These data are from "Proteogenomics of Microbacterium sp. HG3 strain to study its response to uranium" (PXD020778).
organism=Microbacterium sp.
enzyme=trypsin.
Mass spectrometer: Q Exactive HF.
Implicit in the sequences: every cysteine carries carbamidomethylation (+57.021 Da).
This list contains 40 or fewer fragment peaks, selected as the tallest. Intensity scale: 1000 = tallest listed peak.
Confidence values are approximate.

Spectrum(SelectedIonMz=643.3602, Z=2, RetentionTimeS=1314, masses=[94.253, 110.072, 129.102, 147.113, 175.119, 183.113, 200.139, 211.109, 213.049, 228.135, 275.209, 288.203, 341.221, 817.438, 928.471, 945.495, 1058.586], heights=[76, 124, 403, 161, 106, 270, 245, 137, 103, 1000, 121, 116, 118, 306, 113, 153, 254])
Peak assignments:
147.113: y1
275.209: y2
817.438: y7
945.495: y8
1058.586: y9
228.135: b2
341.221: b3
129.102: y1-H2O
928.471: y8-NH3
211.109: b2-NH3
200.139: a2
Leading candidate: LNLQDQADLKK
Conf.: very high, 99%
Modified residues: none
Error: +1.6 ppm
Matched intensity: 79%
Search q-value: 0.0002